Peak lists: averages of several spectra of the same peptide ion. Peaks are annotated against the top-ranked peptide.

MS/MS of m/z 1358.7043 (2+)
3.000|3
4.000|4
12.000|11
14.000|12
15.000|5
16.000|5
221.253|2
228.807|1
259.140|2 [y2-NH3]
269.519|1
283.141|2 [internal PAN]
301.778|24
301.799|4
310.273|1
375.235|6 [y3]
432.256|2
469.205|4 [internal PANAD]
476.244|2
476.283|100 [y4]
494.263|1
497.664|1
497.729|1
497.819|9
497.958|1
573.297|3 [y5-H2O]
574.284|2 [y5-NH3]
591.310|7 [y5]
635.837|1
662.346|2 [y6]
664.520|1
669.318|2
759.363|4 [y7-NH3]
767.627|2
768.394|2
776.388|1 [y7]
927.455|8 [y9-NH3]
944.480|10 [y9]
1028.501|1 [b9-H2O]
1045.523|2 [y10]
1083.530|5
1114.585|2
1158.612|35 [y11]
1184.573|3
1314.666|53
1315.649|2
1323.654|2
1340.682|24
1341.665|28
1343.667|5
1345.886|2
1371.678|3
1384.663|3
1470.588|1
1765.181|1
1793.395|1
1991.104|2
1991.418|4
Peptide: QNIIETAFERRAEITPANADTVTR (90%)
Mods: none
Formula: C115H190N36O40
Explained intensity: 44%
Protein: 2,3,4,5-tetrahydropyridine-2,6-dicarboxylate N-succinyltransferase (dapD, P0A9D8)
Residues: 5-28
Residues the ladder does not order: Q1-E13, P16-A17, V22-R24

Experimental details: The sample was sourced from Escherichia coli. Tandem mass spectra were obtained by HCD.